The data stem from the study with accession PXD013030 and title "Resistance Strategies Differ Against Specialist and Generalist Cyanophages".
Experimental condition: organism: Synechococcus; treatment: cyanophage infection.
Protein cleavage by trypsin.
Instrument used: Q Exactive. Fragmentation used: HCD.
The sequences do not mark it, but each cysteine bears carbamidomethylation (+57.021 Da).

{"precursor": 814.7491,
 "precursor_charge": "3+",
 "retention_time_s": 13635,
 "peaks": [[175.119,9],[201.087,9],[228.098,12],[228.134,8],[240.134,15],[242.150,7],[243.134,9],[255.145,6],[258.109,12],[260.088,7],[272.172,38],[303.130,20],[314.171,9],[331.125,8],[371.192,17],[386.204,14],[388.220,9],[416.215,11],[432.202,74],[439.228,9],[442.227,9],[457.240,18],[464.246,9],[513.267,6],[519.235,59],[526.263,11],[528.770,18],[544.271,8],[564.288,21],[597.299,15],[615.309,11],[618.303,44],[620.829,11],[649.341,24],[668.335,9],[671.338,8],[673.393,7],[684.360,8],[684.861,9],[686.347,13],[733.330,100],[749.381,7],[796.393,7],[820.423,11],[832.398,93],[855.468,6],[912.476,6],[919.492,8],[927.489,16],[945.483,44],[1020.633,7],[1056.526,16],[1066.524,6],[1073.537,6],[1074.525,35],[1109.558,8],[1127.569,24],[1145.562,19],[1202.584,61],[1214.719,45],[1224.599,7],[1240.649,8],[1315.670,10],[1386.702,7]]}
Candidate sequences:
1) ASVQASAAQLEALGAELVDVSCPR (prob. 0.99)
Mods: only the fixed ones; Chemical formula: C102H172N30O37S; Precursor error: +1.4 ppm; Share of listed intensity explained: 75%; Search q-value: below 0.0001
Fragment matches: 175.119 y(1), 272.172 y(2), 432.202 y(3), 519.235 y(4), 618.303 y(5), 733.330 y(6), 832.398 y(7), 945.483 y(8), 1074.525 y(9), 1145.562 y(10), 1202.584 y(11), 1315.670 y(12), 1386.702 y(13), 386.204 b(4), 457.240 b(5), 544.271 b(6), 615.309 b(7), 686.347 b(8), 927.489 b(10), 1056.526 b(11), 1127.569 b(12), 1240.649 b(13), 255.145 y(2)-NH3, 240.134 b(3)-H2O, 439.228 b(5)-H2O, 526.263 b(6)-H2O, 597.299 b(7)-H2O, 668.335 b(8)-H2O, 796.393 b(9)-H2O, 1109.558 b(12)-H2O, 201.087 int(EA), 228.134 int(VQ), 242.150 int(QL), 243.134 int(LE), 258.109 int(GAE), 314.171 int(LEA), 371.192 int(QLE), 442.227 int(AQLE)
Apparently also in the isolation window: SGDALANPYLAFSAM(ox)VM(ox)AGLDGIK (3+), giving 260.088 b(3), 331.125 b(4), 673.393 y(7), 820.423 y(8), 919.492 y(9), 1066.524 y(10), 1224.599 y(12)